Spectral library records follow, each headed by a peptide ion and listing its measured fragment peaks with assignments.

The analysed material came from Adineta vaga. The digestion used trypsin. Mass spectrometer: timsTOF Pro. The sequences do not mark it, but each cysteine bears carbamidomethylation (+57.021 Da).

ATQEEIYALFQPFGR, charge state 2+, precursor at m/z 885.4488
213.089 32
235.111 35
258.112 51
283.139 80 b3-H2O
301.152 91 b3
330.165 51
348.193 69 int. IYA
354.165 43 int. EEI-H2O
367.166 32
369.139 43 int. QEE-H2O
370.134 33
372.177 34 int. EEI
379.204 44 y3
387.151 271 int. QEE
395.157 52
400.255 44
402.203 32
412.186 67 b4-H2O
419.193 38
430.194 244 b4
441.161 45
459.236 35 y4-NH3
476.262 935 y4
483.217 39
484.211 33
488.199 69 int. TQEE
500.233 85 int. QEEI
515.217 35
517.227 33
522.255 33
531.244 60 a5
536.253 33
541.226 222 b5-H2O
542.212 112 b5-NH3
559.236 730 b5
579.312 39
586.310 60
587.300 63 y5-NH3
593.264 64
604.321 600 y5
606.286 33
611.270 54
621.311 102
626.315 70
627.295 49
636.291 32
637.290 127
638.283 40
644.324 158 a6
646.276 48
654.310 251 b6-H2O
655.302 125 b6-NH3
663.290 35
663.336 41
672.320 617 b6
717.307 41
719.363 37
722.295 61
729.304 33
734.364 55 y6-NH3
743.357 62
751.390 999 y6
766.345 78
777.382 40
781.896 43
790.362 52
790.400 121 y13-H2O++
800.379 42
807.382 280
817.377 122 b7-H2O
832.910 39
835.384 376 b7
847.416 35
864.469 626 y7
865.350 45
876.440 48 p-H2O++
876.944 121 p-NH3++
877.431 38
878.430 52 a8
888.413 107 b8-H2O
889.402 59 b8-NH3
890.425 39
906.416 382 b8
920.460 102
930.401 45
932.409 37
935.509 805 y8
948.462 101
1001.492 78 b9-H2O
1019.504 249 b9
1078.479 64
1079.502 52
1098.571 909 y9
1106.553 68
1150.552 34
1166.580 70 b10
1211.656 307 y10
1214.667 72
1340.704 175 y11
1469.752 41 y12
Conf.: 0.99

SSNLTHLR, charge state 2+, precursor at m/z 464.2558
229.121 42
245.115 42
251.142 36
258.142 32
263.658 64 y4++
271.104 55 b3-H2O
286.118 41
288.203 107 y2
289.115 35 b3
298.191 34
311.171 55
320.207 70
325.159 36
328.110 36
350.701 36
356.239 36
369.206 84
374.708 36
380.245 35
383.203 51
390.664 44
394.648 43
396.242 32
402.197 50 b4
406.217 47
408.237 191 y3-NH3
415.691 49
416.160 32
421.747 32
422.223 36
425.186 32
425.263 319 y3
426.729 45
437.735 46
438.174 35
439.131 37
446.267 46
446.736 38
447.233 107
453.206 32
455.249 48 p-H2O++
455.736 60 p-NH3++
455.753 82
458.223 36
468.208 48
469.230 34
482.283 32
485.152 44
485.229 33
503.246 49 b5
508.231 53
508.297 58 y4-H2O
509.285 36 y4-NH3
521.273 35
526.311 999 y4
528.313 58
536.298 96
538.291 33
562.301 33
577.268 32
577.283 43
598.239 34
612.371 50
621.381 90 y5-H2O
624.290 33
632.352 53
639.394 528 y5
640.301 39 b6
649.378 161
650.406 40
656.325 36
657.354 36
664.248 34
666.360 38
670.369 49
673.388 36
685.353 39
686.351 53
693.402 54
696.304 37
703.356 103
704.308 74
717.055 36
719.386 44
719.404 57
736.416 99 y6-NH3
739.416 54
753.438 646 y6
755.449 39
764.406 98
773.295 60
789.435 36
791.390 36
801.336 34
805.441 46
816.445 49
823.436 48 y7-NH3
823.456 33
840.472 131 y7
851.446 106
Conf.: 0.99

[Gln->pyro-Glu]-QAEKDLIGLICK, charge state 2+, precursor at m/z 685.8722
226.119 58
240.134 67
258.157 70
272.178 69
290.116 120 y2-NH3
307.144 755 y2
329.184 48 int. AEK
355.164 72
357.215 113 int. KDL
365.182 67
377.660 50
420.227 228 y3
422.222 60
424.303 65
440.214 141 b4
444.232 61 int. GLIC
452.676 53
468.244 56
512.303 101
517.320 53
522.303 57
530.318 136 y9++
533.313 68 y4
536.288 102
537.239 291 b5-H2O
538.235 109
538.758 49
555.243 732 b5
585.836 54 y10-H2O++
590.335 999 y5
593.810 49
594.840 64 y10++
598.646 56
612.264 64
615.329 55
622.317 57
625.396 81
635.298 48
640.329 262 a6
640.370 174
642.402 55
651.318 102
651.338 78
659.378 56
663.888 57
668.325 623 b6
671.799 54
676.352 55
676.864 263 p-H2O++
677.356 55 p-NH3++
677.393 53
678.325 97
678.347 63
698.421 194
703.417 422 y6
725.343 106
727.350 59
735.403 52
751.922 74
752.409 53
753.423 96
753.490 82
759.442 52
763.401 115 b7-H2O
763.816 57
777.423 54
781.413 459 b7
787.440 145
787.929 57
793.418 57
800.354 48
810.438 56 a8
813.442 102
816.465 51
816.503 315 y7
838.431 251 b8
849.487 49
863.485 49
894.495 53
895.490 63
901.527 116
914.476 53
919.502 53
920.491 57
923.527 262 a9
931.502 85
931.524 271 y8
931.541 129
932.524 321 y8 isotope
933.518 363 b9-H2O
951.514 371 b9
1037.615 109
1046.585 63 b10-H2O
1059.626 93 y9
1064.599 168 b10
1065.609 169 b10 isotope
1066.599 75
1071.564 53
1164.635 51
1224.639 78 b11
Conf.: 0.99

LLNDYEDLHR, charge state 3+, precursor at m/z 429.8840
227.177 32 b2
230.077 38 int. ND
252.056 35
252.114 58
279.096 32 int. DY
307.025 34
312.179 110 y2
313.171 52
317.077 29
326.164 34 y5-H2O++
331.084 39
331.095 28
343.164 76 int. LND
348.118 64
350.627 50
351.647 36
359.083 52
359.623 45
360.119 37
366.177 31 int. DLH
376.116 32
390.216 35
393.139 57 int. NDY
396.229 50
408.233 69 y3-NH3
424.182 35
425.263 324 y3
426.273 94
436.120 42
440.219 52
453.196 29
461.202 47
474.218 155 y7++
480.226 35
481.716 35
489.128 38
489.191 30
493.701 43
501.724 44
503.218 30
505.153 36
512.245 50
514.211 140
514.224 42
522.248 32
522.285 34
522.734 41
523.260 45 y4-NH3
531.237 174 y8++
540.289 907 y4
547.761 41
548.248 28
570.258 31
572.253 31
572.378 43
586.121 31
587.297 39
587.774 31 y9++
588.775 32
589.499 36
600.232 42
602.170 32
614.239 41
617.216 29
651.318 110 y5-H2O
652.310 42 y5-NH3
653.322 33
669.333 999 y5
672.355 36
679.324 36
707.340 29
733.273 32
743.315 28
744.250 32
744.443 48
751.298 32
814.382 59 y6-H2O
815.341 32
815.355 31
815.372 41 y6-NH3
832.394 575 y6
832.421 29
842.406 33
843.371 28
887.403 33
897.387 33
913.398 32
929.413 48 y7-H2O
930.398 31 y7-NH3
941.389 39
947.422 266 y7
949.450 31
957.395 39
958.381 40
958.402 44
1044.440 42 y8-NH3
1045.509 32
1061.450 143
1061.482 35
1062.474 52
Conf.: 0.99